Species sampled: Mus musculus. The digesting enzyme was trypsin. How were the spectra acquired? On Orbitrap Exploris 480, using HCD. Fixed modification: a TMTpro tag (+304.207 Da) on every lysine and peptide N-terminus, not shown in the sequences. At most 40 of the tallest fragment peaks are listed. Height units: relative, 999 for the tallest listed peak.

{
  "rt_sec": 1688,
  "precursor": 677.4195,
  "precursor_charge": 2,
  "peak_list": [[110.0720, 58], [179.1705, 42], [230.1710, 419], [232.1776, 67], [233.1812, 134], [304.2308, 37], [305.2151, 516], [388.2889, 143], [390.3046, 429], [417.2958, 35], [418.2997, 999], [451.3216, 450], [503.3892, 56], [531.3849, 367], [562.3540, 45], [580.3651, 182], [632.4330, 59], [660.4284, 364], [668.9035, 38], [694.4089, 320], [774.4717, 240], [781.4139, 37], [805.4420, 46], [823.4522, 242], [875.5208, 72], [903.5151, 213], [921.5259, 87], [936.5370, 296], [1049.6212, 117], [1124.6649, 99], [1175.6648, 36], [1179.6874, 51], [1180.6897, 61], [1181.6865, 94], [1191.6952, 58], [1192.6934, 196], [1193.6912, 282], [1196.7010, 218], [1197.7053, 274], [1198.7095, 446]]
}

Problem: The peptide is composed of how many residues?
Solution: Peptide length = 7 residues.

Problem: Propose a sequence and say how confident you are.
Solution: LIEAGDK, probability 85%

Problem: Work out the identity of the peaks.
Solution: 418.2997 (b1), 305.2151 (cleaved tag), 451.3216 (y1), 390.3046 (a1), 531.3849 (b2), 660.4284 (b3), 694.4089 (y4), 936.5370 (y6), 823.4522 (y5), 903.5151 (b6), 875.5208 (a6), 632.4330 (a3), 503.3892 (a2), 805.4420 (y5-H2O), 668.9035 (p-NH3(2+))

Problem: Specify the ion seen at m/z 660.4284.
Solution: You are looking at b3 at m/z 660.4284, which corresponds to the first 3 residues (LIE), charge 1+.

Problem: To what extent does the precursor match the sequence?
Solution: The error is +6.2 ppm, given a calculated m/z of 677.4153.